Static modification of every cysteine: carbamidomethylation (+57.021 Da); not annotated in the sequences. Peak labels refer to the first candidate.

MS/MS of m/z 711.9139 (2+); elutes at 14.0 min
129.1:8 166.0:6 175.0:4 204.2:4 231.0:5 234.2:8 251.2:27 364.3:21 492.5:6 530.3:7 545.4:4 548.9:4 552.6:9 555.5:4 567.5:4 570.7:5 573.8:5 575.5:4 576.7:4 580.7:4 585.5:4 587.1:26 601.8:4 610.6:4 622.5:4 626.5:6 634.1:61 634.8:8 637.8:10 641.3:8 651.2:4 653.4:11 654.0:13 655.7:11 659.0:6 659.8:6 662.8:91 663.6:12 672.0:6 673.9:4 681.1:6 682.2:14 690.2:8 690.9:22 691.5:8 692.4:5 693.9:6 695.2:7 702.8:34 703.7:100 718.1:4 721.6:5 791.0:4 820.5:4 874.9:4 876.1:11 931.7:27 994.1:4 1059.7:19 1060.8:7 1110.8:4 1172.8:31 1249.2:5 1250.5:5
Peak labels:
* 931.7 = y10
* 1059.7 = y11
* 1172.8 = y12
* 587.1 = y12++
* 655.7 = y13++
* 251.2 = b2
* 364.3 = b3
* 492.5 = b4
* 721.6 = b7
* 820.5 = b8
* 585.5 = y6-H2O
* 1060.8 = y11 M+1
Best candidate: IHLKGGDVSGGVKR
Posterior probability: 0.99
Other contenders: none found
Mods: none | Chemical formula: C61H107N21O18 | Theoretical neutral mass: 1421.8103 Da | Precursor error: +2.1 ppm | Bonds covered: 6 of 13 | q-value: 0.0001 | Protein: Transaldolase (tal, A0AAX3WE21) | Position in protein: 917-930 | Species: Methylorubrum extorquens | Order not shown by the fragments: G5-D7, S9-R14

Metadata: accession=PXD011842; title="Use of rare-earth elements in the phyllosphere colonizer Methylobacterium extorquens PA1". In terms of species, the sample is from Methylorubrum extorquens PA1. Experimental condition: strain: PA1; material: bacterial cells. Enzyme: trypsin. Mass spectrometer Orbitrap Fusion, fragmentation HCD. Low-resolution MS/MS; allow 0.5 m/z on fragment masses.